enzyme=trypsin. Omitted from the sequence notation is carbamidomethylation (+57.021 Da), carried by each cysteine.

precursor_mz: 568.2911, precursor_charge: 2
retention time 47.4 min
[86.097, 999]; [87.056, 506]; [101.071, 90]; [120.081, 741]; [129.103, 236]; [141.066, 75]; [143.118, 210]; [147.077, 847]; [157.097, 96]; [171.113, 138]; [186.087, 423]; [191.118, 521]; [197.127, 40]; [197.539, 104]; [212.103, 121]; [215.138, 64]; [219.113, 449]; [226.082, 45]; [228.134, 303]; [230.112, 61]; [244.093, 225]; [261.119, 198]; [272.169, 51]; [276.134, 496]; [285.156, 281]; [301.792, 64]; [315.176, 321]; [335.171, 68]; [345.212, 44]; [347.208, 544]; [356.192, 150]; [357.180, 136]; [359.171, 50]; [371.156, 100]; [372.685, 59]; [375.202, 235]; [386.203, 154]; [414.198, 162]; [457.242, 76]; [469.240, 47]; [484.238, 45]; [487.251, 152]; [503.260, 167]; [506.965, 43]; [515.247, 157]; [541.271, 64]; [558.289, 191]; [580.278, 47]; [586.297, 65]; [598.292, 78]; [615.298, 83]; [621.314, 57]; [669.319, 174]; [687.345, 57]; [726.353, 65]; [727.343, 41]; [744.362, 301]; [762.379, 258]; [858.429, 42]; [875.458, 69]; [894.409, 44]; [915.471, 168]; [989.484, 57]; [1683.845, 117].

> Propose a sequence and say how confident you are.
1. FAGVQTTGLNAG - very high

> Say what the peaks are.
imm(L/I) (86.097) | imm(N) (87.056) | imm(Q) (101.071) | imm(F) (120.081) | GV-CO internal (129.103) | GL-CO internal (143.118) | y2 (147.077) | GV internal (157.097) | GL internal (171.113) | NA internal (186.087) | a2 (191.118) | QT-H2O internal (212.103) | b2 (219.113) | VQ internal (228.134) | QT internal (230.112) | y3-NH3 (244.093) | y3 (261.119) | b3 (276.134) | GVQ internal (285.156) | a4 (347.208) | y4-H2O (356.192) | y4-NH3 (357.180) | b4 (375.202) | GVQT internal (386.203) | y5-NH3 (414.198) | b5 (503.260) | y6-NH3 (515.247) | b6-H2O (586.297) | b7-H2O (687.345) | b8-H2O (744.362) | b8 (762.379) | b9-NH3 (858.429) | b9 (875.458)

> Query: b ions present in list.
b2, b3, b4, b5, b8 and b9.

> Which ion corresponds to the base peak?
m/z 86.097, ion imm(L/I), the immonium ion of leucine or isoleucine.

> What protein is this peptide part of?
DCG1 protein (SMACR_06924, A0A8S8ZVU8), residues 171 to 182.